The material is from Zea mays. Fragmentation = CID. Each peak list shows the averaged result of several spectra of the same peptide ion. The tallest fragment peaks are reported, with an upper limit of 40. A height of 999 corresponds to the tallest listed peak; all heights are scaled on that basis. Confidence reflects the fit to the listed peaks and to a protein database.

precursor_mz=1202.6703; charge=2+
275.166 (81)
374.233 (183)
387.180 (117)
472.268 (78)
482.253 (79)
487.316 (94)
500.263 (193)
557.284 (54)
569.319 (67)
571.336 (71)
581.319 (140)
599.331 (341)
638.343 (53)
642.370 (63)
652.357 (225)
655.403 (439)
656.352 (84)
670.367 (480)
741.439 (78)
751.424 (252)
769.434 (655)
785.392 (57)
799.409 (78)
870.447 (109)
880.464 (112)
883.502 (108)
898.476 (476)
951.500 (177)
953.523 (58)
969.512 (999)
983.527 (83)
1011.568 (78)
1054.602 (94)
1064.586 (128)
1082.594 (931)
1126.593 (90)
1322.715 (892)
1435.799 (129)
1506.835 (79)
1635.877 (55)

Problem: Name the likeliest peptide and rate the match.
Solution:
* SIADIVAVEAIPVDQIDPALVQK | very strong

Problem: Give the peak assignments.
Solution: 275.17 = y2; 374.23 = y3; 387.18 = b4; 472.27 = a5; 482.25 = b5-H2O; 487.32 = y4; 500.26 = b5; 571.34 = a6; 581.32 = b6-H2O; 599.33 = b6; 642.37 = a7; 652.36 = b7-H2O; 655.40 = y6; 670.37 = b7; 741.44 = a8; 751.42 = b8-H2O; 769.43 = b8; 880.46 = b9-H2O; 898.48 = b9; 951.50 = b10-H2O; 969.51 = b10; 1011.57 = y9; 1054.60 = a11; 1064.59 = b11-H2O; 1082.59 = b11; 1126.59 = y10; 1322.72 = y12; 1435.80 = y13; 1506.84 = y14; 1635.88 = y15